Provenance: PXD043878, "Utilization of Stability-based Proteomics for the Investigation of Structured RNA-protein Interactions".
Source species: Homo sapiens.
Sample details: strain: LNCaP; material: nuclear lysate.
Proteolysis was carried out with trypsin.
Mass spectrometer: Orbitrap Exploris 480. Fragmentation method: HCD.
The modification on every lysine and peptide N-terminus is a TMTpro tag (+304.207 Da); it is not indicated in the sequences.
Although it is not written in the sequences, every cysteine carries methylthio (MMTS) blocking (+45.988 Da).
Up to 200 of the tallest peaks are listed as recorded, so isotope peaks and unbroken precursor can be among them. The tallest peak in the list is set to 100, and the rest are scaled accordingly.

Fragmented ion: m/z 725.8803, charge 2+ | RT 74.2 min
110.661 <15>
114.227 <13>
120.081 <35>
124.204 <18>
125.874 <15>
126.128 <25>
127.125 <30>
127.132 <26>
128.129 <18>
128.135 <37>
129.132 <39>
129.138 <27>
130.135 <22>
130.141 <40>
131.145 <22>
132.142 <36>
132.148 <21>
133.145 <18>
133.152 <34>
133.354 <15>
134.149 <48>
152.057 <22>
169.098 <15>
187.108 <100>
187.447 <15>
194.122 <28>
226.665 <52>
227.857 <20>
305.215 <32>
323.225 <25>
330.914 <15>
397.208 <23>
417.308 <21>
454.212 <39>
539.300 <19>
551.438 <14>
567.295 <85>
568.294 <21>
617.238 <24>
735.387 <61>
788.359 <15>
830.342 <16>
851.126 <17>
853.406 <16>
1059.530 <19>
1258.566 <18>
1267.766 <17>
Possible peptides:
* CIPALDSLTPA	favoured
Ions assigned: 187.11 y2, 567.30 b2, 735.39 b4, 134.15 reporter, 130.14 reporter, 129.13 reporter, 454.21 b1, 128.14 reporter, 132.14 reporter, 133.15 reporter, 305.22 whole tag, 127.13 reporter, 129.14 reporter, 127.13 reporter, 126.13 reporter, 397.21 int PALD, 131.15 reporter, 130.14 reporter, 132.15 reporter, 568.29 b2 isotope, 539.30 a2, 133.15 reporter, 128.13 reporter, 169.10 y2-H2O